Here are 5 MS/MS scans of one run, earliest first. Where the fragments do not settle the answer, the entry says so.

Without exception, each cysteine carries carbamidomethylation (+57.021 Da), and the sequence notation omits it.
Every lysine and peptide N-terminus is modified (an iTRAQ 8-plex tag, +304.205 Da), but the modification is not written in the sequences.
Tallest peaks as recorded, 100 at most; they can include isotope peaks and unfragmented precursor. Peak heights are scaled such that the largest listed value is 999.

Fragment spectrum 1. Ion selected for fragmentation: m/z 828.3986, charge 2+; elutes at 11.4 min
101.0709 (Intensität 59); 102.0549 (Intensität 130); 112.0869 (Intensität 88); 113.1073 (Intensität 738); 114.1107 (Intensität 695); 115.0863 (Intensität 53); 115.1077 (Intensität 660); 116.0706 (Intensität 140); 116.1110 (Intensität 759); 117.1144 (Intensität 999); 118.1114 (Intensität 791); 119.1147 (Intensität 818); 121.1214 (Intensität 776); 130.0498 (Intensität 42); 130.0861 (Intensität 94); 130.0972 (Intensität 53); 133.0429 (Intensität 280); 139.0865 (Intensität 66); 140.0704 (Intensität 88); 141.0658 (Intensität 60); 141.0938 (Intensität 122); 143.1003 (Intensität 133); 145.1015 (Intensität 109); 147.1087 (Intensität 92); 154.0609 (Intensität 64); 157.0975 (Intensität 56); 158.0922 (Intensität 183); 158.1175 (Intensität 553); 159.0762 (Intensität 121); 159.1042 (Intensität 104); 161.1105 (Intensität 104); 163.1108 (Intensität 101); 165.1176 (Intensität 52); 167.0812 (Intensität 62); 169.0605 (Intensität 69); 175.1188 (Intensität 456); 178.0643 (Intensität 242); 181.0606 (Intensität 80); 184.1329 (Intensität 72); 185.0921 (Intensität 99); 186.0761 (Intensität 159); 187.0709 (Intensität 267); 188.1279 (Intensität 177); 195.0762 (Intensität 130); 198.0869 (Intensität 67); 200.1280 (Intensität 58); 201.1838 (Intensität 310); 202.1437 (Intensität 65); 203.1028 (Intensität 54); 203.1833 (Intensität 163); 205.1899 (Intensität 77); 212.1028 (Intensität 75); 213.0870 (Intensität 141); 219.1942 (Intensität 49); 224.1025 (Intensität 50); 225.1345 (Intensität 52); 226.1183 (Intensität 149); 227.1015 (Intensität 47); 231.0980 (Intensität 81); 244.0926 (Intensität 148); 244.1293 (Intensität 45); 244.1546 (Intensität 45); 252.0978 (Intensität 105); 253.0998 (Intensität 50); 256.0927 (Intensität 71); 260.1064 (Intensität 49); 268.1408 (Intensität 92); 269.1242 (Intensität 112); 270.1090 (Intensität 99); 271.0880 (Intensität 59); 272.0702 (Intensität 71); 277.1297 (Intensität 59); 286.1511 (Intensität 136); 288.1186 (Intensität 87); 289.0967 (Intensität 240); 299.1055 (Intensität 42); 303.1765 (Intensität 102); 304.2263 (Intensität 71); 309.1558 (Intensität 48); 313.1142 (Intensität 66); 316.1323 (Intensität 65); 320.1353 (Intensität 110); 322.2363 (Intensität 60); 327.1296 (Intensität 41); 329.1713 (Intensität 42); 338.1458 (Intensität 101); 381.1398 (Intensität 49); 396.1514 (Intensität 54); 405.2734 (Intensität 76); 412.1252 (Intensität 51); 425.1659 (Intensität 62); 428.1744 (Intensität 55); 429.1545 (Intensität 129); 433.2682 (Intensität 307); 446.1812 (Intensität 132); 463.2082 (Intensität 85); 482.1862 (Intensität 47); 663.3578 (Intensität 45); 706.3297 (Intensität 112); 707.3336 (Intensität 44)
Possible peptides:
- QTETGEGSVCQR (very high, 99%)
Modified residues: only the fixed ones; Elemental formula: C58[13C]7H110N21[15N]O26S; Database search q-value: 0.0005; Stretches of unproven order: T2-E3, T4-E6, G7-V9
Marked peaks:
y1 +R	175.1188
y2 +Q	303.1765
y3 +C	463.2082
y6 +GSV	706.3297
b1 +Q	433.2682
b3 +TE	663.3578
y1-NH3	158.0922
y2-NH3	286.1511
y3-NH3	446.1812
a1	405.2734
imm. Q	101.0709
imm. E	102.0549
imm. R-NH3	112.0869
imm. C(cam)	133.0429
reporter	113.1073
reporter	114.1107
reporter	115.1077
reporter	116.1110
reporter	117.1144
reporter	118.1114
reporter	119.1147
reporter	121.1214
y6 13C	707.3336

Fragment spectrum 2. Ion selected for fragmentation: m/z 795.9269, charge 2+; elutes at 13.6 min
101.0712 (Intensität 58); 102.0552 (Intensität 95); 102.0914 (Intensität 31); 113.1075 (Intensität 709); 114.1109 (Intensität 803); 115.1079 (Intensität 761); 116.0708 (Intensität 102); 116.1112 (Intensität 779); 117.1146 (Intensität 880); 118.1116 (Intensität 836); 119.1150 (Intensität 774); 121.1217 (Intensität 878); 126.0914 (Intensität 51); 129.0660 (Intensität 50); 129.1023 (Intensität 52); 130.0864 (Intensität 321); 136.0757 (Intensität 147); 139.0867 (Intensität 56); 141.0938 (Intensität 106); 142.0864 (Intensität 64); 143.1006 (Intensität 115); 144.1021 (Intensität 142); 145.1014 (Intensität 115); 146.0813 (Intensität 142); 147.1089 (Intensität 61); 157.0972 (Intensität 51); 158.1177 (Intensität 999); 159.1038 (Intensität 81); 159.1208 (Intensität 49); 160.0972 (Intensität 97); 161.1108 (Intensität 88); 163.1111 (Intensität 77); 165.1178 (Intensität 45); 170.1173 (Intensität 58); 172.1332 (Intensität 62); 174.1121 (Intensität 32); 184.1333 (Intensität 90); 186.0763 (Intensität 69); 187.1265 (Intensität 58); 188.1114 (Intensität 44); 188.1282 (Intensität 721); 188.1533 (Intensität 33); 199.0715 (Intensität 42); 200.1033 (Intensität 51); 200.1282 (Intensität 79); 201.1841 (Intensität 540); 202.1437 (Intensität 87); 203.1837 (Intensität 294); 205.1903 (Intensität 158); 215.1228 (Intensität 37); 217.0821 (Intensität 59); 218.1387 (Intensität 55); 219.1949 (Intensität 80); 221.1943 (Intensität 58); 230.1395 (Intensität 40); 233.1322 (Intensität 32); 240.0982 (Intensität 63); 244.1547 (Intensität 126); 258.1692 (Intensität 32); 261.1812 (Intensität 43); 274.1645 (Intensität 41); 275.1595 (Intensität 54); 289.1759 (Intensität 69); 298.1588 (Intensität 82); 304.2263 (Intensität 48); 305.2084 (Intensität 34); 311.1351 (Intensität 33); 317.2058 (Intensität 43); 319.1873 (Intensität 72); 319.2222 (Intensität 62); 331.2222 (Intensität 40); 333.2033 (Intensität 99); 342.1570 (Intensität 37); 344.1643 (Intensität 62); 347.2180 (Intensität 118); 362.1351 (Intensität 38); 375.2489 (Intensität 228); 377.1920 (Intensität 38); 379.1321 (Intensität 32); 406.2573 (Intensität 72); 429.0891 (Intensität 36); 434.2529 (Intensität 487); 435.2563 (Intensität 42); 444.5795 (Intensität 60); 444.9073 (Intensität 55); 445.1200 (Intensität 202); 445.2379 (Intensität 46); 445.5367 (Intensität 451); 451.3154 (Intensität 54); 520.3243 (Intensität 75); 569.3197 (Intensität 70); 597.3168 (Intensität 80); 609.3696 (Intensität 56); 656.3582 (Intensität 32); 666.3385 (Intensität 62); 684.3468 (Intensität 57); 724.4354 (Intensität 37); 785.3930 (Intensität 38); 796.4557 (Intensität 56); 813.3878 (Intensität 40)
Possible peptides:
- EYSNNDLK (low, 45%)
- EYSEQAQK (very low, 15%)
- anything else (low, 40%)
Marked peaks for the leading candidate:
y1 +K	451.3154
b1 +E	434.2529
b2 +Y	597.3168
b3 +S	684.3468
b3-H2O	666.3385
a1	406.2573
a2	569.3197
a3	656.3582
imm. E	102.0552
imm. Y	136.0757
tag ion	305.2084
reporter	113.1075
reporter	114.1109
reporter	115.1079
reporter	116.1112
reporter	117.1146
reporter	118.1116
reporter	119.1150
reporter	121.1217
b1 13C	435.2563

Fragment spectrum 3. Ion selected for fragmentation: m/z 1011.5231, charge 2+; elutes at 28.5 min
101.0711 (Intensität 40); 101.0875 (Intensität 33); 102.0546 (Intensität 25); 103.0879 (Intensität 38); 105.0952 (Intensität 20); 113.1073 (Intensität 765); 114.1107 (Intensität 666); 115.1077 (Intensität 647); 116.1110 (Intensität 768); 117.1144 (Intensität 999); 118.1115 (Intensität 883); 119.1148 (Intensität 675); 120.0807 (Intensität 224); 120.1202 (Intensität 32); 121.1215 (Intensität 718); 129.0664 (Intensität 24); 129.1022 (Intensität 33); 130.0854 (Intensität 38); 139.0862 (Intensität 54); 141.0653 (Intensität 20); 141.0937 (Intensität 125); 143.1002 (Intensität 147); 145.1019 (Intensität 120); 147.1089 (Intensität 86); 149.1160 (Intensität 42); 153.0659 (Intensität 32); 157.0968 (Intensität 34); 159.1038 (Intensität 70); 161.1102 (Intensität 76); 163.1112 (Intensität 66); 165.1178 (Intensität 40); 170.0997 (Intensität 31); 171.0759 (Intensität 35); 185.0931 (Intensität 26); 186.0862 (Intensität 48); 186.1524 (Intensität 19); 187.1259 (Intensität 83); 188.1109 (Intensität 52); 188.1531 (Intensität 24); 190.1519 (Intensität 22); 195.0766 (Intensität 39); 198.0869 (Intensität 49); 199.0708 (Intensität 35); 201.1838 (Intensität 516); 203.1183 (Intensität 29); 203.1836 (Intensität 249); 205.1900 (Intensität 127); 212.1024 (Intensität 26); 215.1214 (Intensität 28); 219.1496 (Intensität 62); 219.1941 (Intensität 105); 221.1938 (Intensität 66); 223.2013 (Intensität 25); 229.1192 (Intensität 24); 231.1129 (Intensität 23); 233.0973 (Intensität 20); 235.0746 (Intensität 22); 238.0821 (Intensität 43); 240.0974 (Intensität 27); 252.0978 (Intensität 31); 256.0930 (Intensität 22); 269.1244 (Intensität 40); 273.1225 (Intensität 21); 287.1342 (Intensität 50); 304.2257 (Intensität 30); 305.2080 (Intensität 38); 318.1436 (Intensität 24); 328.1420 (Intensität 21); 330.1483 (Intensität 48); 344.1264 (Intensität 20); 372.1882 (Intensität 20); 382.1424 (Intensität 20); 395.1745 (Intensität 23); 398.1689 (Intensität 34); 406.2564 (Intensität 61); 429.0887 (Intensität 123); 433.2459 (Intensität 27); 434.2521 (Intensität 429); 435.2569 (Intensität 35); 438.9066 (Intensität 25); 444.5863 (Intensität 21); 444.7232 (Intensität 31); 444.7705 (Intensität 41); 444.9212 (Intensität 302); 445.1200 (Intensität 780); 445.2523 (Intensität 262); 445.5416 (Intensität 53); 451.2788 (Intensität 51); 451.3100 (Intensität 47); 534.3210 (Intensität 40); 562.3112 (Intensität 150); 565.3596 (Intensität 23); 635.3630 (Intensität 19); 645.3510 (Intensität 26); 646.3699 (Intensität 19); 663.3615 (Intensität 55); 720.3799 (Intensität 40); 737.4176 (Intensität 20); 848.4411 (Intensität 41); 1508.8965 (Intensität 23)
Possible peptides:
- EQTGQSM(+15.99)FVENK (high, 90%)
Modified residues: oxidation on M7; Elemental formula: C72[13C]14H140N22[15N]2O29S; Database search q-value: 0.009; Stretches of unproven order: S6-E10
Marked peaks:
y1 +K	451.3100
y2 +N	565.3596
b1 +E	434.2521
b2 +Q	562.3112
b3 +T	663.3615
b4 +G	720.3799
b5 +Q	848.4411
b3-H2O	645.3510
a1	406.2564
a2	534.3210
a3	635.3630
imm. Q	101.0711
imm. E	102.0546
tag ion	305.2080
reporter	113.1073
reporter	114.1107
reporter	115.1077
reporter	116.1110
reporter	117.1144
reporter	118.1115
reporter	119.1148
reporter	120.1202
reporter	121.1215
b1 13C	435.2569

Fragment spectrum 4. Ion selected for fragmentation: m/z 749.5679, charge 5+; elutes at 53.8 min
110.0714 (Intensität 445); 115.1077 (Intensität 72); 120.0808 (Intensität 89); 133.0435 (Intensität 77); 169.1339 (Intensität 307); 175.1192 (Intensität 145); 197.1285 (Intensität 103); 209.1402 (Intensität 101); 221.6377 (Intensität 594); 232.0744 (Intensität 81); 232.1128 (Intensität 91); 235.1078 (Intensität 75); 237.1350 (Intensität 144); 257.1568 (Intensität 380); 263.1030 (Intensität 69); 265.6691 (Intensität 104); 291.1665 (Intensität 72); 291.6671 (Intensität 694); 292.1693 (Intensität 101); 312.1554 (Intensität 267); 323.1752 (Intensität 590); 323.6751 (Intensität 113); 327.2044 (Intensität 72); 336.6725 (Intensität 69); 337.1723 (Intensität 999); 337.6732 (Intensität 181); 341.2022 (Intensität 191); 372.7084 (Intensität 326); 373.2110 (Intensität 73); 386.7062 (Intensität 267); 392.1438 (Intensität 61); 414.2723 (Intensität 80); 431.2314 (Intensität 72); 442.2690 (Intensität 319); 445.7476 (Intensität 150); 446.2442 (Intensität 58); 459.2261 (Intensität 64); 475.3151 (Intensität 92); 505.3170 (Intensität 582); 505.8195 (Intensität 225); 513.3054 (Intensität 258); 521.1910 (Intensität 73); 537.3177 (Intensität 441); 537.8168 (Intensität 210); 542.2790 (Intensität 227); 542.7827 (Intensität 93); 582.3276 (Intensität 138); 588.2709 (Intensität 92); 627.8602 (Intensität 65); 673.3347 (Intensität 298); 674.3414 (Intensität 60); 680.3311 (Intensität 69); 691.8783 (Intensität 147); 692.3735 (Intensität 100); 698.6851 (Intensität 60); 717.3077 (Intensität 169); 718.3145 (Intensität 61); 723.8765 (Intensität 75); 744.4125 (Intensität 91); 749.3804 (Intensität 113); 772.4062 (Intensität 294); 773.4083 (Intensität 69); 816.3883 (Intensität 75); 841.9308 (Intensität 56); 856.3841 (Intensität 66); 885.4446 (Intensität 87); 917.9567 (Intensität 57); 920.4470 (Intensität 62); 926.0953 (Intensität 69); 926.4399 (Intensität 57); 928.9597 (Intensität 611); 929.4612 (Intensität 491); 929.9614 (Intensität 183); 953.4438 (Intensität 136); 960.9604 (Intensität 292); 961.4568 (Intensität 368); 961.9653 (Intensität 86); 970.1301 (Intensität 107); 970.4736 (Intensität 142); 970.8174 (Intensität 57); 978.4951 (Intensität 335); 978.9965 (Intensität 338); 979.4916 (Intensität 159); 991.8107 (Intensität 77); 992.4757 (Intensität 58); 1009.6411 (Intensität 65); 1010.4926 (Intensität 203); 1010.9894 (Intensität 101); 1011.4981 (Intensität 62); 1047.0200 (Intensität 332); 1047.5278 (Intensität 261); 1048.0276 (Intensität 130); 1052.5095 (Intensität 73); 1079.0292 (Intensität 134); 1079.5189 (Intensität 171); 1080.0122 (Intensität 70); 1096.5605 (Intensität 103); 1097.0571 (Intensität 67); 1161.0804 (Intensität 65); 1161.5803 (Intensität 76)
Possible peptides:
- HACVPVDFEEVHVSSNADEEDIRNAIM(+15.99)AIR (very high, 99%)
Modified residues: oxidation on M27; Elemental formula: C151[13C]7H251N46[15N]O54S2; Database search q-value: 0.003; Stretches of unproven order: P5-V6, F8-E9, E10-V11, S14-D18, E19-D21, I22-I29
Marked peaks:
y1 +R	175.1192
y9(2+)	537.3177
y12(2+) +EED	723.8765
y17(2+)	960.9604
y18(2+) +V	1010.4926
y19(2+) +H	1079.0292
y24(3+)	926.0953
b1 +H	442.2690
b1(2+)	221.6377
b2 +A	513.3054
b2(2+)	257.1568
b3 +C	673.3347
b3(2+)	337.1723
b4 +V	772.4062
b4(2+)	386.7062
b7(2+) +PVD	542.2790
b9(2+) +FE	680.3311
y9-CH4SO(2+)	505.3170
y12-CH4SO(2+)	691.8783
y17-CH4SO(2+)	928.9597
y18-CH4SO(2+)	978.4951
y19-CH4SO(2+)	1047.0200
a1	414.2723
a4	744.4125
int PVD	312.1554
int DFE	392.1438
int PVDF	459.2261
int DFEE	521.1910
int PVDFE	588.2709
int PVDFEE	717.3077
imm. H	110.0714
imm. C(cam)	133.0435
reporter	115.1077
b3(2+) 13C	337.6732
y9-CH4SO(2+) 13C	505.8195
y9(2+) 13C	537.8168
b7(2+) 13C	542.7827
b3 13C	674.3414
y12-CH4SO(2+) 13C	692.3735
int PVDFEE 13C	718.3145
b4 13C	773.4083
y24(3+) 13C	926.4399
y17-CH4SO(2+) 13C	929.4612
y17-CH4SO(2+) 13C2	929.9614
y17(2+) 13C	961.4568
y17(2+) 13C2	961.9653
y18-CH4SO(2+) 13C	978.9965
y18-CH4SO(2+) 13C2	979.4916
y18(2+) 13C	1010.9894
y18(2+) 13C2	1011.4981
y19-CH4SO(2+) 13C	1047.5278
y19-CH4SO(2+) 13C2	1048.0276
y19(2+) 13C	1079.5189
y19(2+) 13C2	1080.0122

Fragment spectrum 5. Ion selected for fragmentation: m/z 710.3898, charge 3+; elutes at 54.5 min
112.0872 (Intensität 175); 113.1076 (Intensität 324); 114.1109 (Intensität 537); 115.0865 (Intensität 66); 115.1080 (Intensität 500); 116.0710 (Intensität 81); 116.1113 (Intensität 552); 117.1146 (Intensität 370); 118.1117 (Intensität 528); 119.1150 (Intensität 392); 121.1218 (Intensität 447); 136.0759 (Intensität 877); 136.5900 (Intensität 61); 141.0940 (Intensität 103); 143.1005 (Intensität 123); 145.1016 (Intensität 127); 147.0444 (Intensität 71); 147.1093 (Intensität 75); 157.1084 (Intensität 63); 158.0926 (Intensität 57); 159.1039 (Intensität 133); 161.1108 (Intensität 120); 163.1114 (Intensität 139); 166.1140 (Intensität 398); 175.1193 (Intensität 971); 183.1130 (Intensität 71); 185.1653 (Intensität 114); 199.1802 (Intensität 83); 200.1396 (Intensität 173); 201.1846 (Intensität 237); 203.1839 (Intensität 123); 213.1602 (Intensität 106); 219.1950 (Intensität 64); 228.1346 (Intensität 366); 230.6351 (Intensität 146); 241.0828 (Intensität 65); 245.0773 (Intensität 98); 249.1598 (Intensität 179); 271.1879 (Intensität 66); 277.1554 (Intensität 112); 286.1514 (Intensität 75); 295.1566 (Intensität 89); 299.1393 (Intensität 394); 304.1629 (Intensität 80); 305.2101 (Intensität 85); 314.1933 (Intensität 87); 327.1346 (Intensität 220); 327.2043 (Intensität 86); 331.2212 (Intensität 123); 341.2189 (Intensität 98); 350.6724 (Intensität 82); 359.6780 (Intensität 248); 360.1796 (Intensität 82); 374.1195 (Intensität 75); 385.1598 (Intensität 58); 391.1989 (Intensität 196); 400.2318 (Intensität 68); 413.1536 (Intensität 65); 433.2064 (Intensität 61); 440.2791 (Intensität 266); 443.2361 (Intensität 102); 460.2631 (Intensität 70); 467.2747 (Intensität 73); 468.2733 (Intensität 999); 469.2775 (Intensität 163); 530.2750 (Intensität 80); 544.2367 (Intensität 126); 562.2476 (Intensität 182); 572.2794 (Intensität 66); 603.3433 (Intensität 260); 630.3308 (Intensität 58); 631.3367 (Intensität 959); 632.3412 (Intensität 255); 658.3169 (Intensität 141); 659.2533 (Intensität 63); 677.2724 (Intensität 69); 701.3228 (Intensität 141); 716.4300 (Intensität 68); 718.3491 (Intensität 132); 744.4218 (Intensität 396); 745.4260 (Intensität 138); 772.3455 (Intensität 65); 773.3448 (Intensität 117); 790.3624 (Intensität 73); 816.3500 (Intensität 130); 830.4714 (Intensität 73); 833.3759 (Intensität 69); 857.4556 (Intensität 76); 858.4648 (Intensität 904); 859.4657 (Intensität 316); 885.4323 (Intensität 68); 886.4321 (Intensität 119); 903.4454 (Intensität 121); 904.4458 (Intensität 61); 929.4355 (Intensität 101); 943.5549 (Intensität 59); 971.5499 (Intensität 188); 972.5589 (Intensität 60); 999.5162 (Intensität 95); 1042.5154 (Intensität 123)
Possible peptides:
- YYLNLVLIDEEERR (very high, 99%)
Modified residues: only the fixed ones; Elemental formula: C89[13C]7H153N24[15N]O29; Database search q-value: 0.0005; Stretches of unproven order: none
Marked peaks:
y1 +R	175.1193
y2 +R	331.2212
y2(2+)	166.1140
y3 +E	460.2631
y3(2+)	230.6351
y4(2+) +E	295.1566
y5 +E	718.3491
y5(2+)	359.6780
y6 +D	833.3759
y8(2+) +LI	530.2750
b1 +Y	468.2733
b2 +Y	631.3367
b3 +L	744.4218
b4 +N	858.4648
b5 +L	971.5499
y1-H2O	157.1084
y1-NH3	158.0926
y2-NH3	314.1933
y3-NH3	443.2361
y4-NH3	572.2794
y4-H2O(2+)	286.1514
y5-NH3	701.3228
y5-H2O(2+)	350.6724
y6-NH3	816.3500
y7-NH3	929.4355
y8-NH3	1042.5154
a1	440.2791
a2	603.3433
a3	716.4300
a4	830.4714
a5	943.5549
int LV-CO	185.1653
int LN-CO	200.1396
int LV	213.1602
int LN	228.1346
int DE	245.0773
int YL-CO	249.1598
int YL	277.1554
int NLV	327.2043
int LNL	341.2189
int DEE	374.1195
int YLN	391.1989
int EEER	544.2367
imm. R-NH3	112.0872
imm. Y	136.0759
tag ion	305.2101
reporter	113.1076
reporter	114.1109
reporter	115.1080
reporter	116.1113
reporter	117.1146
reporter	118.1117
reporter	119.1150
reporter	121.1218
y5(2+) 13C	360.1796
b1 13C	469.2775
b2 13C	632.3412
b3 13C	745.4260
b4 13C	859.4657
b5 13C	972.5589

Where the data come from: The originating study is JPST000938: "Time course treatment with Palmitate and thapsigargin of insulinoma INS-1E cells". This sample is of Rattus rattus origin. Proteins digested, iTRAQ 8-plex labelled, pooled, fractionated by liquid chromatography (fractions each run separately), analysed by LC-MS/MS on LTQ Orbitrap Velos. Recorded for this sample: material: INS-1E insulinoma cells; strain: INS-1E. Protein cleavage by trypsin. Fragmentation was carried out by HCD, with LTQ Orbitrap Velos as the instrument.